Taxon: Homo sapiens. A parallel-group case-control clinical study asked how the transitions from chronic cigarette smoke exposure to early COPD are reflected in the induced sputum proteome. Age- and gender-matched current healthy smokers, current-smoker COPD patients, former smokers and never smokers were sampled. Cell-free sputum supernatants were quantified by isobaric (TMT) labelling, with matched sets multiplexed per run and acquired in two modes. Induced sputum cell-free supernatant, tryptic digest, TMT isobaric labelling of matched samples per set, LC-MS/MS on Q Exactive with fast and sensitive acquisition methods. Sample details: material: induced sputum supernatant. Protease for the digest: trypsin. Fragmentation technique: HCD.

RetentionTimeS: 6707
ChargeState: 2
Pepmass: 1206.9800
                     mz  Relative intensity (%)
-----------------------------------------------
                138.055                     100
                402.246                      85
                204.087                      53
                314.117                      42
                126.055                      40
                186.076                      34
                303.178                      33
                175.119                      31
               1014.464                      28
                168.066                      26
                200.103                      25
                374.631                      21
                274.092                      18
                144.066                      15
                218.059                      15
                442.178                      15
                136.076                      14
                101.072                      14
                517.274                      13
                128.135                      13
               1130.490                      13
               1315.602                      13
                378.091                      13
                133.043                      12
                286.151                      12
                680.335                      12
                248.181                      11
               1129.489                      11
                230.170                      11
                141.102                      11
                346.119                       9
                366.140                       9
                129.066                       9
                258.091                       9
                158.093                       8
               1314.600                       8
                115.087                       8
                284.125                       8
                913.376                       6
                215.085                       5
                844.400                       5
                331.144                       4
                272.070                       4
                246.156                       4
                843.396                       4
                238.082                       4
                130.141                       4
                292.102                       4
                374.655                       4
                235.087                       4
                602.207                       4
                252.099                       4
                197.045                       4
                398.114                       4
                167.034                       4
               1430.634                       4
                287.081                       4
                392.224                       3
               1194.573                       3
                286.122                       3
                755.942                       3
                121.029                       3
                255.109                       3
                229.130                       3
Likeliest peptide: C[+57.0215]VAQC[+57.0215]GC[+57.0215]YDK[+42.0106]DGNYYDVGAR
Certainty: fair, 75%
Close rivals: [+42.0106]-C[+57.0215]VAQC[+57.0215]GC[+57.0215]YDKDGNYYDVGAR (speculative, 25%)
Same sequence; the site is what is uncertain.
Protein match: Mucin-5B (MUC5B, Q9HC84) | Position in protein: 1214-1233 | Taxon: Homo sapiens | Neutral mass: 2411.945 Da
What each peak is (first sequence):
402.25	y(4)
303.18	y(3)
175.12	y(1)
1014.46	y(9)
442.18	b(4)-NH3
136.08	imm. Y
101.07	imm. Q
517.27	y(5)
1130.49	y(10) M+1
378.09	internal C[+57.0215]GC[+57.0215]
133.04	a(1)
286.15	y(3)-NH3
680.34	y(6)
1129.49	y(10)
346.12	internal QC[+57.0215]G
158.09	y(1)-NH3
331.14	b(3)
246.16	y(2)
843.40	y(7)
602.21	b(5)-NH3
229.13	y(2)-NH3